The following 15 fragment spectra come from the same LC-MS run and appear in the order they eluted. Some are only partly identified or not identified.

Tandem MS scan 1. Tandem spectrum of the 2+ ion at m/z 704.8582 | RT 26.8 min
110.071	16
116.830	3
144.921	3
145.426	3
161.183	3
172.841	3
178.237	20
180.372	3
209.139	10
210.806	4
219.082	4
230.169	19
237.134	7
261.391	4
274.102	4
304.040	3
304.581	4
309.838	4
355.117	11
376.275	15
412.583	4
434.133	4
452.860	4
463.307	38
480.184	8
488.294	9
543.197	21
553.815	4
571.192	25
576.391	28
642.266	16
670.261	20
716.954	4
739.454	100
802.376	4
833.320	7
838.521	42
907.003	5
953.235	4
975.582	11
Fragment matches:
376.28,y1 +K[+229.1629]
463.31,y2 +S
576.39,y3 +L
739.45,y4 +Y
838.52,y5 +V
975.58,y6 +H
488.29,y6(2+)
274.10,b3 +TDG
434.13,b4 +C[+57.0215]
571.19,b5 +H
670.26,b6 +V
833.32,b7 +Y
543.20,a5
642.27,a6
209.14,int. HV-28
237.13,int. HV
355.12,int. GC[+57.0215]H
110.07,immonium H
230.17,whole tag
Call: TDGC[+57.0215]HVYLSK[+229.1629], 0.99
Cleavages seen: 7 of 9 | Stretches of unproven order: T1-G3

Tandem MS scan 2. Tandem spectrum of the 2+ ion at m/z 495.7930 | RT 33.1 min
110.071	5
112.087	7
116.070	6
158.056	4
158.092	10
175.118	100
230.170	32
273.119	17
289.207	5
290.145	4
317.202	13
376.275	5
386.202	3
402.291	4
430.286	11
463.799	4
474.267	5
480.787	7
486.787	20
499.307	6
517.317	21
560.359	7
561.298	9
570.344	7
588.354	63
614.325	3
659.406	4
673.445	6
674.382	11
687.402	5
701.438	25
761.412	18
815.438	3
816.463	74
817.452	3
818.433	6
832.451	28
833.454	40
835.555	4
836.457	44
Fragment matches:
175.12,y1 +R
290.15,y2 +D
474.27,y4 +AI
561.30,y5 +S
674.38,y6 +L
317.20,b1 +[+229.1629]-S
430.29,b2 +L
517.32,b3 +S
588.35,b4 +A
701.44,b5 +I
816.46,b6 +D
158.09,y1-17
273.12,y2-17
386.20,y3-17
499.31,b3-18
570.34,b4-18
289.21,a1
402.29,a2
560.36,a4
673.45,a5
486.79,precursor-18(2+)
112.09,immonium R-17
230.17,whole tag
Call: [+229.1629]-SLSAIDR, 0.99
Cleavages seen: 6 of 6 | Stretches of unproven order: none

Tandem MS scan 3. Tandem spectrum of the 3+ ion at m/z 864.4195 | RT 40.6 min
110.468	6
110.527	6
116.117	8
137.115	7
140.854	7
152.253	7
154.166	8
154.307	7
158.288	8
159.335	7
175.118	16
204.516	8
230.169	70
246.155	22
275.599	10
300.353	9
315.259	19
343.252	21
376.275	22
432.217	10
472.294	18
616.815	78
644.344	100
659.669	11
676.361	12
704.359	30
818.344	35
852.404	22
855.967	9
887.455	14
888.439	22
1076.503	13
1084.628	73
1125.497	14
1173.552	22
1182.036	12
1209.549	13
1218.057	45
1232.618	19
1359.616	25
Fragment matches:
175.12,y1 +R
246.16,y2 +A
432.22,y4 +GE
818.34,y7 +PC[+57.0215]E
1232.62,y9 +GK[+229.1629]
616.82,y9(2+)
852.40,y13(2+)
343.25,b1 +[+229.1629]-L
704.36,b4 +C[+57.0215]NS
888.44,b6 +PS
1359.62,b10
887.46,b12(2+) +GK[+229.1629]
1173.55,b17(2+)
315.26,a1
676.36,a4
230.17,whole tag
Call: [+229.1629]-LC[+57.0215]NSPSPQMN[+0.9840]GK[+229.1629]PC[+57.0215]EGEAR, 0.90
Cleavages seen: 8 of 18 | Stretches of unproven order: C2-S4, P5-S6, P7-N10, G11-K12, P13-E15, G16-E17

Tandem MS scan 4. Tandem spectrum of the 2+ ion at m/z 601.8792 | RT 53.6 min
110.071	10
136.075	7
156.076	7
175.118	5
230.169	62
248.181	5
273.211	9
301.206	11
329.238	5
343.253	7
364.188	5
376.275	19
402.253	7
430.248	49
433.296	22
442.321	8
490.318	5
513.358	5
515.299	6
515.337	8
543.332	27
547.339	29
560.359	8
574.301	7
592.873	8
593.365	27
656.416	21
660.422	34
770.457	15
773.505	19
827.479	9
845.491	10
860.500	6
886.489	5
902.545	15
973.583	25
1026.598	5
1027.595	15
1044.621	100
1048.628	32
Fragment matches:
376.28,y1 +K[+229.1629]
433.30,y2 +G
547.34,y3 +N
660.42,y4 +L
773.51,y5 +I
902.55,y6 +E
301.21,b1 +[+229.1629]-A
430.25,b2 +E
543.33,b3 +I
656.42,b4 +L
770.46,b5 +N
827.48,b6 +G
273.21,a1
402.25,a2
515.34,a3
592.87,precursor-18(2+)
593.37,precursor-17(2+)
230.17,whole tag
Call: [+229.1629]-AEILNGK[+229.1629], 0.99
Cleavages seen: 6 of 6 | Termini: one end was not made by the enzyme | Stretches of unproven order: none

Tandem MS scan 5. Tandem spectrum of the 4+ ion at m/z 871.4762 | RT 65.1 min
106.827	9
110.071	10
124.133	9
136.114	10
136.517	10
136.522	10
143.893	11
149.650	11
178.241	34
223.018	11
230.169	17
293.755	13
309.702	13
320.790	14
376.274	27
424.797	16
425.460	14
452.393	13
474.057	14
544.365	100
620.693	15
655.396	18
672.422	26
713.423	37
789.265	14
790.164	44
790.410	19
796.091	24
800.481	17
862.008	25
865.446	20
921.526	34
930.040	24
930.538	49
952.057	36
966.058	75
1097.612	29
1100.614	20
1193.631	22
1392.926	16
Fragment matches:
376.27,y1 +K[+229.1629]
544.37,y3 +PA
672.42,y4 +Q
800.48,y5 +Q
1097.61,y8 +PEA
713.42,b10(2+)
862.01,b13(2+) +PLS
930.54,b14(2+) +H
620.69,b14(3+)
966.06,b15(2+) +A
1100.61,b18(2+) +PGN[+0.9840]
1193.63,b20(2+) +GE
796.09,b20(3+)
655.40,y4-17
921.53,b14-18(2+)
110.07,immonium H
230.17,whole tag
Call: [+229.1629]-GDIQPSAAVK[+229.1629]PLSHAPGN[+0.9840]GEPEAQQPAK[+229.1629], 0.90
Cleavages seen: 10 of 27 | Stretches of unproven order: G1-K10, P11-S13, P16-N18, G19-E20, P21-A23, P26-A27

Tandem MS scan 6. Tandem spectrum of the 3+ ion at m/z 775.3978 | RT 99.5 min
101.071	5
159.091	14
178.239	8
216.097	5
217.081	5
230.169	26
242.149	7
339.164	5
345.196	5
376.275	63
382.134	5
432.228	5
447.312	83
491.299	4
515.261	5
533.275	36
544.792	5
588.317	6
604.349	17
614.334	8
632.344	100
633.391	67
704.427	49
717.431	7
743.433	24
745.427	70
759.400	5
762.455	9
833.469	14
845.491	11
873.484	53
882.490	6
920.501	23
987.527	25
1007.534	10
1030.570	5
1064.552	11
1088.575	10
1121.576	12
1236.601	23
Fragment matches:
376.28,y1 +K[+229.1629]
447.31,y2 +A
633.39,y3 +W
704.43,y4 +A
833.47,y5 +E
920.50,y6 +S
1007.53,y7 +S
1064.55,y8 +G
1121.58,y9 +G
1236.60,y10 +N[+0.9840]
345.20,b1 +[+229.1629]-D
432.23,b2 +S
533.28,b3 +T
632.34,b4 +V
745.43,b5 +L
873.48,b6 +Q
987.53,b7 +N
1088.58,b8 +T
515.26,b3-18
614.33,b4-18
604.35,a4
717.43,a5
845.49,a6
216.10,int. NT
217.08,int. TN[+0.9840]
242.15,int. LQ
101.07,immonium Q
159.09,immonium W
230.17,whole tag
Call: [+229.1629]-DSTVLQNTN[+0.9840]GGSSEAWAK[+229.1629], 0.90
Cleavages seen: 17 of 17 | Stretches of unproven order: none

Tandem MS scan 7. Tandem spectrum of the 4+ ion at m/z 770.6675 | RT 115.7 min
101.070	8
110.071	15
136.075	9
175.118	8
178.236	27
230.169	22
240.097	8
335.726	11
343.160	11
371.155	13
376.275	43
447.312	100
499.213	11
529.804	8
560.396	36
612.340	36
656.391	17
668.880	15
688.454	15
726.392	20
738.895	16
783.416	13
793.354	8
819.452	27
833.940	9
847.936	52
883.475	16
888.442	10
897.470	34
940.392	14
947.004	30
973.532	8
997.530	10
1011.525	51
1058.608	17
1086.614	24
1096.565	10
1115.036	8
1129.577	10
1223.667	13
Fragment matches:
376.28,y1 +K[+229.1629]
447.31,y2 +A
560.40,y3 +I
688.45,y4 +Q
1058.61,y8
529.80,y8(2+)
997.53,y16(2+)
656.39,b4
819.45,b5 +Y
973.53,b7 +PG
1086.61,b8 +I
1223.67,b9 +H
612.34,b9(2+)
668.88,b10(2+) +I
726.39,b11(2+) +N[+0.9840]
783.42,b12(2+) +N
847.94,b13(2+) +E
897.47,b14(2+) +V
947.00,b15(2+) +V
1011.53,b16(2+) +E
343.16,int. IN[+0.9840]N
371.16,int. EPSG
499.21,int. PSGEQ
101.07,immonium Q
110.07,immonium H
136.08,immonium Y
230.17,whole tag
Call: [+229.1629]-VQAQYPGIHIN[+0.9840]NEVVEPSGEQIAK[+229.1629], 0.85; or [+229.1629]-VQAQYPGIHINN[+0.9840]EVVEPSGEQIAK[+229.1629], 0.15
These differ only in where the modification sits.
Cleavages seen: 16 of 23 | Stretches of unproven order: V1-Q4, P6-G7, P17-E20

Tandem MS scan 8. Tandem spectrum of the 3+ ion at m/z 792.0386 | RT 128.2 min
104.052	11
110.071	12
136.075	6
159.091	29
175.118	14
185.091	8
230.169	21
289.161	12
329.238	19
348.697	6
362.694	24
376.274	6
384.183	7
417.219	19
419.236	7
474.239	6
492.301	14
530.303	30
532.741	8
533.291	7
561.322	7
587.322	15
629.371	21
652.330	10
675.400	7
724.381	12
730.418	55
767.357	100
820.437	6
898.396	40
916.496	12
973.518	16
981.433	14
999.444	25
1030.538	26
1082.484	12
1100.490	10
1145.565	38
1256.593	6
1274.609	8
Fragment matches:
175.12,y1 +R
289.16,y2 +N
417.22,y3 +Q
530.30,y4 +I
629.37,y5 +V
730.42,y6 +T
916.50,y7 +W
973.52,y8 +G
1030.54,y9 +G
1145.57,y10 +N[+0.9840]
1274.61,y11 +E
329.24,b1 +[+229.1629]-V
492.30,b2 +Y
652.33,b3 +C[+57.0215]
767.36,b4 +D
898.40,b5 +M
999.44,b6 +T
1100.49,b7 +T
1256.59,y11-18
981.43,b6-18
1082.48,b7-18
104.05,immonium M
136.08,immonium Y
159.09,immonium W
230.17,whole tag
Call: [+229.1629]-VYC[+57.0215]DMTTEN[+0.9840]GGWTVIQNR, 0.40

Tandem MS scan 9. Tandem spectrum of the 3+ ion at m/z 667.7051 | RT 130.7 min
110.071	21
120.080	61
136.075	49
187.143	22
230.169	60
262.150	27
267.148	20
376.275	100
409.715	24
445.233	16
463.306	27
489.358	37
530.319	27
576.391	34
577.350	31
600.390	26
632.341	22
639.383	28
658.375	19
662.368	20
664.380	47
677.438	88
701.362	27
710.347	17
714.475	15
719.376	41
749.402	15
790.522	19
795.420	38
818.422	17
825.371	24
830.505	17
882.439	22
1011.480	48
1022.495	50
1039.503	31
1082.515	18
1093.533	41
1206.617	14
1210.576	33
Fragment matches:
376.28,y1 +K[+229.1629]
489.36,y2 +L
576.39,y3 +S
677.44,y4 +T
790.52,y5 +I
632.34,b4
719.38,b5 +S
882.44,b6 +Y
1011.48,b7 +E
1082.52,b8 +A
1210.58,b9 +Q
701.36,b5-18
136.08,immonium Y
230.17,whole tag
Call: [+229.1629]-DSISSYEAQITSLK[+229.1629] as its M+1 isotope, 0.99
Cleavages seen: 10 of 13 | Stretches of unproven order: D1-S4

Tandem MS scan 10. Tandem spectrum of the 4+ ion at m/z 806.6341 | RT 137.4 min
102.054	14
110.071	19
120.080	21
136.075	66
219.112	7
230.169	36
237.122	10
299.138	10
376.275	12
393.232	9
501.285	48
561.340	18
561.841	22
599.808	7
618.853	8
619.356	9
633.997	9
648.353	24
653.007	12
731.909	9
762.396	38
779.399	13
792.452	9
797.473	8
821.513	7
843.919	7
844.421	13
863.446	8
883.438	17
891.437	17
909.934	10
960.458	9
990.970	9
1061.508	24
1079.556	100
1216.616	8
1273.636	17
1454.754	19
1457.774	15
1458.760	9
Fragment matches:
883.44,y7
1216.62,y10 +HPV
1273.64,y11 +G
779.40,y14(2+) +GNL
843.92,y15(2+) +E
990.97,y17(2+) +YM
501.29,b3 +[+229.1629]-VGD
648.35,b4 +F
762.40,b5 +N
891.44,b6 +E
599.81,y10-18(2+)
960.46,b7-18
1061.51,b8-18
863.45,a6
102.05,immonium E
110.07,immonium H
120.08,immonium F
136.08,immonium Y
230.17,whole tag
844.42,y15(2+) M+1
Call: [+229.1629]-VGDFNESTYYMEGNLGHPVFQTQFGR as its M+1 isotope, 0.90
Cleavages seen: 10 of 25 | Stretches of unproven order: V1-D3, S7-Y9, Y10-M11, G13-L15, H17-V19, F20-R26

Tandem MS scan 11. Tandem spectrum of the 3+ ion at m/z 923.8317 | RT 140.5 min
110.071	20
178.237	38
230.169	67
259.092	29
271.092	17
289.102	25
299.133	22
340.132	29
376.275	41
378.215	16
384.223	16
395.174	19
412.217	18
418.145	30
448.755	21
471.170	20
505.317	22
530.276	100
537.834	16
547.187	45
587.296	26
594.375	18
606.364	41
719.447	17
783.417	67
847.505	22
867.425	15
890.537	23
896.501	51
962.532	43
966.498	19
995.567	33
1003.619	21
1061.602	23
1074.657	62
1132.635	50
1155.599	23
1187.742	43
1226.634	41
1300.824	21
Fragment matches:
376.28,y1 +K[+229.1629]
505.32,y2 +E
606.36,y3 +T
719.45,y4 +L
847.51,y5 +Q
962.53,y6 +D
1061.60,y7 +V
1132.64,y8 +A
530.28,b3 +[+229.1629]-QGN[+0.9840]
587.30,b4 +G
783.42,b6 +PV
896.50,b7 +L
995.57,b8 +V
1155.60,b9 +C[+57.0215]
1226.63,b10 +A
299.13,int. PSN
412.22,int. PSNI
230.17,whole tag
Call: [+229.1629]-QGN[+0.9840]GPVLVC[+57.0215]APSNIAVDQLTEK[+229.1629], 0.95
Cleavages seen: 15 of 21 | Stretches of unproven order: Q1-N3, P5-V6, P11-I14

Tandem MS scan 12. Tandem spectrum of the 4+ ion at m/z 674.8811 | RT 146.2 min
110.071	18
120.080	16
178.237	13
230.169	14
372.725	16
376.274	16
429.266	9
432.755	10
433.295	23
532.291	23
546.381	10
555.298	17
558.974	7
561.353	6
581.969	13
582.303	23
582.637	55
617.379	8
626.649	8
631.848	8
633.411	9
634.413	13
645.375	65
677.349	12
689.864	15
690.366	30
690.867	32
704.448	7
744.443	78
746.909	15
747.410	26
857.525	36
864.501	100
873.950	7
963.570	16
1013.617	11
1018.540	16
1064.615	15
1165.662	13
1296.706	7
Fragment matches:
555.30,y5
864.50,y8 +PLV
432.76,y8(2+)
963.57,y9 +V
1064.62,y10 +T
1165.66,y11 +T
1296.71,y12 +M
532.29,b4
645.38,b5 +L
744.44,b6 +V
857.53,b7 +L
1013.62,b9 +VG
617.38,a5
110.07,immonium H
230.17,whole tag
Call: [+229.1629]-SGGTLVLVGLGSEMTTVPLVHAATR as its M+1 isotope, 0.90
Cleavages seen: 11 of 24 | Stretches of unproven order: S1-T4, V8-G9, L10-E13, P18-V20, H21-R25

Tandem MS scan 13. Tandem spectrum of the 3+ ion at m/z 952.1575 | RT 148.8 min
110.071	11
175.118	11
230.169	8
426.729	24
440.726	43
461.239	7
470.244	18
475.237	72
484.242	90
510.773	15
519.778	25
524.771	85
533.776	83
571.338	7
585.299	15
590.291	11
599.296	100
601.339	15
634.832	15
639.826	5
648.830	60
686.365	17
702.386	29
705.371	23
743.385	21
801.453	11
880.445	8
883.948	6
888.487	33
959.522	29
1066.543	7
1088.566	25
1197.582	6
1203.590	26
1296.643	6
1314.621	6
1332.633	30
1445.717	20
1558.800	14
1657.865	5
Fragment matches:
175.12,y1 +R
601.34,y7
702.39,y8 +T
801.45,y9 +V
888.49,y10 +S
959.52,y11 +A
1088.57,y12 +E
1203.59,y13 +D
1332.63,y14 +E
1445.72,y15 +L
1558.80,y16 +L
1657.87,y17 +V
571.34,b3 +[+229.1629]-VQN
686.37,b4 +N[+0.9840]
743.39,b5 +G
880.45,b6 +H
440.73,b6(2+)
484.24,b7(2+) +S
1066.54,b8 +V
533.78,b8(2+)
1197.58,b9 +M
599.30,b9(2+)
1296.64,b10 +V
648.83,b10(2+)
705.37,b11(2+) +L
883.95,b14(2+) +LED
1314.62,y14-18
475.24,b7-18(2+)
524.77,b8-18(2+)
590.29,b9-18(2+)
639.83,b10-18(2+)
110.07,immonium H
230.17,whole tag
Call: [+229.1629]-VQNN[+0.9840]GHSVMVLLEDEASVTGGGLAAR, 0.98
Cleavages seen: 18 of 25 | Stretches of unproven order: V1-N3, G20-A25

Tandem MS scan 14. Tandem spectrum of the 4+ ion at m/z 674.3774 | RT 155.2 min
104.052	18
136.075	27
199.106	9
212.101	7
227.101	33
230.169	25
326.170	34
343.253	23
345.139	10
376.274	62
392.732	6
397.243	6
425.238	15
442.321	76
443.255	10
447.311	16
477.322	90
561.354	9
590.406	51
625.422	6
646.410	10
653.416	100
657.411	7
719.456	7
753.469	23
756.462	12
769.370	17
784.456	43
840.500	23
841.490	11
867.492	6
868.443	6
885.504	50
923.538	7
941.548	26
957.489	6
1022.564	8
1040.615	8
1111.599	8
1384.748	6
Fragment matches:
376.27,y1 +K[+229.1629]
477.32,y2 +T
590.41,y3 +L
753.47,y4 +Y
840.50,y5 +S
941.55,y6 +T
1040.62,y7 +V
1384.75,y10 +SEQ
343.25,b1 +[+229.1629]-L
442.32,b2 +V
653.42,b4 +PN
784.46,b5 +M
885.50,b6 +T
1111.60,b8 +PE
923.54,y6-18
867.49,b6-18
625.42,a4
756.46,a5
199.11,int. TP
212.10,int. PN
227.10,int. PE
326.17,int. PEV
345.14,int. SEQ
425.24,int. PEVV
104.05,immonium M
136.08,immonium Y
230.17,whole tag
841.49,y5 M+1
Call: [+229.1629]-LVPNMTPEVVSEQVTSYLTK[+229.1629] as its M+1 isotope, 0.99
Cleavages seen: 14 of 19 | Stretches of unproven order: P3-N4, P7-E8, S11-Q13

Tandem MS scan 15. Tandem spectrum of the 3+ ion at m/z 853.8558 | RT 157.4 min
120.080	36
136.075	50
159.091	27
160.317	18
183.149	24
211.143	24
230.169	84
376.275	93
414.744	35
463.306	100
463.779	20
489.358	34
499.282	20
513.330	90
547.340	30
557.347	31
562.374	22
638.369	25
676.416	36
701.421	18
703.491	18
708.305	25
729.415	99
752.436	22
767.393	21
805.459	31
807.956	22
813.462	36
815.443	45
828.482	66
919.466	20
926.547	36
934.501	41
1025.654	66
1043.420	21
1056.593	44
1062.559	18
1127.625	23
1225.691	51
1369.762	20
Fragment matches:
376.28,y1 +K[+229.1629]
489.36,y2 +I
703.49,y4 +LT
1025.65,y7 +PPQ
513.33,y7(2+)
557.35,b3 +[+229.1629]-LVN[+0.9840]
813.46,b5 +QQ
926.55,b6 +L
1225.69,b9 +LAD
230.17,whole tag
Call: [+229.1629]-LVN[+0.9840]QQLLADPLVPPQLTIK[+229.1629], 0.85
Cleavages seen: 8 of 18 | Stretches of unproven order: L1-N3, L7-D9, P10-V12, P13-Q15, L16-T17

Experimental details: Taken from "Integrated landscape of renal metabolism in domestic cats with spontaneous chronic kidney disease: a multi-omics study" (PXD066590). The sample is from Felis catus. The sample: material: kidney cortex. The protease here was trypsin. The instrument in this experiment was Orbitrap Fusion Lumos.